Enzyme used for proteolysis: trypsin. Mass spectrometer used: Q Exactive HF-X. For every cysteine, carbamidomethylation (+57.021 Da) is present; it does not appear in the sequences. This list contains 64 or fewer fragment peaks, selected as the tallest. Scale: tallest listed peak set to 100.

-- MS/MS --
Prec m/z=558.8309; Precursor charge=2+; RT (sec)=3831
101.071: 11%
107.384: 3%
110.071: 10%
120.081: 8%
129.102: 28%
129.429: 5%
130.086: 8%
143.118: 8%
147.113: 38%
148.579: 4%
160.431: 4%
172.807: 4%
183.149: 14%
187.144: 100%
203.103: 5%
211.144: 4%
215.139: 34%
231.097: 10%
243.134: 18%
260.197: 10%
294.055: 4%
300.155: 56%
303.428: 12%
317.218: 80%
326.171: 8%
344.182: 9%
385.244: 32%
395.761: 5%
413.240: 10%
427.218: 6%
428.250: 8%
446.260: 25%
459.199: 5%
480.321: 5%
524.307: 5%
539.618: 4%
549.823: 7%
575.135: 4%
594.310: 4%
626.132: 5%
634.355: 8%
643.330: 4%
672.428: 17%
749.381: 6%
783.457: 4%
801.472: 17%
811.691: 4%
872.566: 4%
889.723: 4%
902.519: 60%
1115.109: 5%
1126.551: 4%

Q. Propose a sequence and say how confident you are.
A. TLTEILEGLK
Confidence: high
Lower-ranked matches: -

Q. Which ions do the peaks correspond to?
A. 129.102 = y1-H2O, 130.086 = y1-NH3, 147.113 = y1, 187.144 = a2, 203.103 = internal-TE-CO, 215.139 = b2, 231.097 = internal-TE, 243.134 = internal-EI, 260.197 = y2, 300.155 = internal-LEG, 317.218 = y3, 326.171 = internal-LTE-H2O, 344.182 = internal-LTE, 413.240 = internal-ILEG, 427.218 = b4-H2O, 428.250 = y4-H2O, 446.260 = y4, 549.823 = prec-H2O^2+, 672.428 = y6, 783.457 = y7-H2O, 801.472 = y7, 902.519 = y8